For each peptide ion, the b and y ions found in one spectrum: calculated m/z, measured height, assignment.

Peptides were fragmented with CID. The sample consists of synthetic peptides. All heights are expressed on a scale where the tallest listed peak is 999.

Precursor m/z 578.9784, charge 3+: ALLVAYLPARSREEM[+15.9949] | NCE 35
* (166.0532, 1) <y1+>
* (185.1284, 58) <b2+>
* (290.6234, 1) <y4++>
* (295.0958, 1) <y2+>
* (298.2125, 106) <b3+>
* (334.1394, 1) <y5++>
* (397.2809, 73) <b4+>
* (412.1900, 1) <y6++>
* (424.1384, 3) <y3+>
* (447.7085, 3) <y7++>
* (468.3181, 61) <b5+>
* (552.7770, 26) <y9++>
* (631.3813, 17) <b6+>
* (667.2715, 1) <y5+>
* (744.4655, 19) <b7+>
* (775.9034, 999) <y13++>
* (785.4410, 2) <b14++>
* (823.3727, 1) <y6+>
* (832.4454, 3) <y14++>
* (841.5182, 1) <b8+>
* (894.4098, 1) <y7+>
* (912.5553, 1) <b9+>
* (991.4626, 1) <y8+>

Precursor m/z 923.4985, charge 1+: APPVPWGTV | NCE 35
* (266.1499, 2) <b3+>
* (276.1554, 1) <y3+>
* (365.2183, 21) <b4+>
* (462.2347, 19) <y4+>
* (462.2711, 19) <b5+>
* (559.2875, 999) <y5+>
* (648.3504, 59) <b6+>
* (658.3559, 6) <y6+>
* (705.3719, 74) <b7+>
* (755.4086, 162) <y7+>
* (806.4196, 143) <b8+>
* (852.4614, 101) <y8+>

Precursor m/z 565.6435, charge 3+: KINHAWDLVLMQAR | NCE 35
* (175.1190, 19) <y1+>
* (242.1863, 11) <b2+>
* (246.1561, 48) <y2+>
* (247.1477, 8) <b4++>
* (253.1312, 16) <y4++>
* (282.6663, 6) <b5++>
* (309.6732, 78) <y5++>
* (356.2292, 21) <b3+>
* (359.2074, 34) <y6++>
* (374.2146, 214) <y3+>
* (375.7059, 88) <b6++>
* (415.7495, 30) <y7++>
* (433.2194, 139) <b7++>
* (473.2629, 29) <y8++>
* (489.7614, 405) <b8++>
* (493.2881, 40) <b4+>
* (505.2551, 655) <y4+>
* (539.2957, 942) <b9++>
* (595.8376, 438) <b10++>
* (618.3392, 999) <y5+>
* (661.3579, 205) <b11++>
* (670.3506, 25) <y11++>
* (717.4076, 278) <y6+>
* (725.3872, 115) <b12++>
* (727.3721, 19) <y12++>
* (750.4045, 24) <b6+>
* (760.9058, 62) <b13++>
* (783.9141, 34) <y13++>
* (830.4917, 104) <y7+>
* (865.4315, 47) <b7+>
* (945.5186, 47) <y8+>
* (978.5156, 73) <b8+>
* (1077.5840, 63) <b9+>
* (1131.5979, 6) <y9+>
* (1190.6681, 11) <b10+>
* (1202.6350, 3) <y10+>
* (1321.7085, 1) <b11+>

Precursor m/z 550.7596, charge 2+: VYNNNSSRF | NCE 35
* (166.0863, 28) <y1+>
* (263.1390, 251) <b2+>
* (322.1874, 82) <y2+>
* (377.1819, 75) <b3+>
* (409.2194, 142) <y3+>
* (419.6937, 195) <y7++>
* (468.2201, 285) <b8++>
* (491.2249, 66) <b4+>
* (496.2514, 224) <y4+>
* (501.2254, 272) <y8++>
* (605.2678, 98) <b5+>
* (610.2944, 174) <y5+>
* (692.2998, 22) <b6+>
* (724.3373, 229) <y6+>
* (779.3318, 5) <b7+>
* (838.3802, 999) <y7+>
* (935.4330, 59) <b8+>
* (1001.4435, 42) <y8+>

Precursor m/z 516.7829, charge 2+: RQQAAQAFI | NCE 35
* (242.6350, 1) <b4++>
* (279.1703, 123) <y2+>
* (285.1670, 8) <b2+>
* (342.1828, 8) <b6++>
* (350.2074, 42) <y3+>
* (377.7014, 134) <b7++>
* (413.2256, 12) <b3+>
* (451.2356, 999) <b8++>
* (478.2660, 40) <y4+>
* (484.2627, 18) <b4+>
* (549.3031, 13) <y5+>
* (555.2997, 55) <b5+>
* (620.3402, 8) <y6+>
* (683.3583, 105) <b6+>
* (748.3988, 5) <y7+>
* (754.3954, 268) <b7+>
* (876.4574, 1) <y8+>
* (901.4639, 57) <b8+>

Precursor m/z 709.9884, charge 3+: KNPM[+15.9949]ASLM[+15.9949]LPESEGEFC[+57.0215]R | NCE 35
* (243.1452, 16) <b2+>
* (244.1203, 11) <b4++>
* (306.1339, 1) <y4++>
* (323.1549, 4) <b6++>
* (335.1496, 62) <y2+>
* (340.1979, 12) <b3+>
* (379.6969, 13) <b7++>
* (399.1660, 13) <y6++>
* (442.6820, 58) <y7++>
* (453.2146, 189) <b8++>
* (482.2180, 216) <y3+>
* (487.2333, 58) <b4+>
* (509.7567, 220) <b9++>
* (555.7297, 999) <y9++>
* (558.2704, 166) <b5+>
* (558.2830, 166) <b10++>
* (611.2606, 87) <y4+>
* (612.2717, 297) <y10++>
* (622.8043, 149) <b11++>
* (645.3025, 95) <b6+>
* (666.3203, 211) <b12++>
* (668.2820, 617) <y5+>
* (685.7894, 85) <y11++>
* (730.8416, 351) <b13++>
* (742.3314, 80) <y12++>
* (758.3865, 109) <b7+>
* (759.3524, 155) <b14++>
* (785.8474, 55) <y13++>
* (797.3246, 179) <y6+>
* (821.3660, 59) <y14++>
* (823.8737, 284) <b15++>
* (884.3567, 280) <y7+>
* (894.8837, 28) <y15++>
* (897.4078, 138) <b16++>
* (905.4219, 269) <b8+>
* (943.4101, 206) <y16++>
* (977.4232, 155) <b17++>
* (1000.4315, 111) <y17++>
* (1013.3993, 90) <y8+>
* (1018.5060, 656) <b9+>
* (1110.4520, 633) <y9+>
* (1115.5587, 12) <b10+>
* (1223.5361, 47) <y10+>
* (1244.6013, 41) <b11+>
* (1331.6334, 7) <b12+>
* (1370.5715, 4) <y11+>
* (1460.6760, 1) <b13+>
* (1646.7400, 1) <b15+>

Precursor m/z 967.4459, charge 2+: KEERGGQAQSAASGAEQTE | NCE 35
* (377.1667, 60) <y3+>
* (387.1874, 18) <b3+>
* (492.7465, 4) <b9++>
* (506.2093, 35) <y4+>
* (536.2625, 12) <b10++>
* (543.2885, 107) <b4+>
* (571.7811, 16) <b11++>
* (577.2464, 32) <y5+>
* (600.3100, 53) <b5+>
* (607.2996, 31) <b12++>
* (634.2679, 92) <y6+>
* (650.8157, 32) <b13++>
* (657.3315, 107) <b6+>
* (679.3264, 46) <b14++>
* (714.8449, 204) <b15++>
* (721.2999, 238) <y7+>
* (774.3558, 96) <y16++>
* (779.3662, 446) <b16++>
* (785.3900, 328) <b7+>
* (792.3370, 220) <y8+>
* (838.8771, 92) <y17++>
* (843.3955, 999) <b17++>
* (856.4272, 350) <b8+>
* (863.3741, 144) <y9+>
* (893.9194, 721) <b18++>
* (903.3984, 241) <y18++>
* (950.4061, 341) <y10+>
* (984.4857, 573) <b9+>
* (1071.5178, 184) <b10+>
* (1078.4647, 69) <y11+>
* (1142.5549, 636) <b11+>
* (1149.5018, 62) <y12+>
* (1213.5920, 959) <b12+>
* (1277.5604, 13) <y13+>
* (1300.6240, 281) <b13+>
* (1334.5819, 21) <y14+>
* (1357.6455, 155) <b14+>
* (1391.6034, 50) <y15+>
* (1428.6826, 332) <b15+>
* (1547.7045, 77) <y16+>
* (1557.7252, 316) <b16+>
* (1676.7471, 100) <y17+>
* (1685.7838, 14) <b17+>
* (1805.7897, 31) <y18+>

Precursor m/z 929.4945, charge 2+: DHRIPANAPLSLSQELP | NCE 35
* (358.1973, 1) <y3+>
* (409.1942, 17) <b3+>
* (438.2278, 1) <b8++>
* (486.2558, 2) <y4+>
* (522.2783, 36) <b4+>
* (543.2961, 4) <b10++>
* (573.2878, 3) <y5+>
* (619.3311, 2) <b5+>
* (643.3542, 9) <b12++>
* (686.3719, 6) <y6+>
* (690.3682, 14) <b6+>
* (750.8995, 32) <b14++>
* (773.4039, 6) <y7+>
* (803.4516, 6) <y15++>
* (804.4111, 17) <b7+>
* (815.4208, 236) <b15++>
* (871.9628, 999) <b16++>
* (871.9810, 999) <y16++>
* (875.4482, 72) <b8+>
* (886.4880, 12) <y8+>
* (972.5010, 6) <b9+>
* (983.5408, 26) <y9+>
* (1054.5779, 8) <y10+>
* (1085.5851, 25) <b10+>
* (1168.6208, 6) <y11+>
* (1172.6171, 7) <b11+>
* (1239.6580, 6) <y12+>
* (1285.7012, 24) <b12+>
* (1336.7107, 40) <y13+>
* (1372.7332, 8) <b13+>
* (1449.7948, 7) <y14+>
* (1500.7917, 6) <b14+>
* (1605.8959, 6) <y15+>
* (1629.8344, 1) <b15+>

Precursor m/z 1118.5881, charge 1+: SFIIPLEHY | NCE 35
* (319.1401, 32) <y2+>
* (348.1918, 16) <b3+>
* (448.1827, 41) <y3+>
* (461.2758, 16) <b4+>
* (558.3286, 13) <b5+>
* (561.2667, 11) <y4+>
* (658.3195, 999) <y5+>
* (671.4127, 9) <b6+>
* (771.4036, 122) <y6+>
* (800.4553, 67) <b7+>
* (884.4876, 49) <y7+>
* (937.5142, 365) <b8+>
* (1031.5560, 4) <y8+>